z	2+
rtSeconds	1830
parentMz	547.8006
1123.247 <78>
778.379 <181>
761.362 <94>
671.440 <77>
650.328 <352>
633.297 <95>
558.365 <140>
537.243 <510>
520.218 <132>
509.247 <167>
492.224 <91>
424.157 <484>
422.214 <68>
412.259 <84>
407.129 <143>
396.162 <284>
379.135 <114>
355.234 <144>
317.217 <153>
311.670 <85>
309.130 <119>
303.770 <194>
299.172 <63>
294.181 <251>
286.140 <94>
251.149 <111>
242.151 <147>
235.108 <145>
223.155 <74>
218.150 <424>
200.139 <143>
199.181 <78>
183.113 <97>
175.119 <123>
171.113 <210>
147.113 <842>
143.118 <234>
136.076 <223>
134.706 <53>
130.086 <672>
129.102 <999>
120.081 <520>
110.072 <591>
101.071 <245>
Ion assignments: imm Q 101.07; imm H 110.07; y1-H2O 129.10; y1-NH3 130.09; internal-VA-CO 143.12; y1 147.11; internal-VA 171.11; y2-H2O 200.14; y2 218.15; internal-HI-CO 223.16; internal-LQ 242.15; internal-HI 251.15; internal-QVA 299.17; internal-GNH 309.13; y3 317.22; internal-ILQ 355.23; a4 396.16; b4-NH3 407.13; internal-GNHI 422.21; b4 424.16; a5 509.25; b5-NH3 520.22; b5 537.24; y5 558.37; b6-NH3 633.30; b6 650.33; y6 671.44; b7-NH3 761.36; b7 778.38
Proposed peptide: DGNHILQVAK [high]
Molecular formula: C47H79N15O15 | Share of listed intensity explained: 78% | Backbone bonds with an ion: 6 of 9 | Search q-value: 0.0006 | Stretches of unproven order: D1-H4

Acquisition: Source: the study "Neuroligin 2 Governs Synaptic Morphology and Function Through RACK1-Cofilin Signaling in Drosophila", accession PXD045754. The biological source of the sample is Drosophila melanogaster. Sample details: extract: affinity pull-down. Enzyme: trypsin. Spectra from Q Exactive, fragmentation method HCD.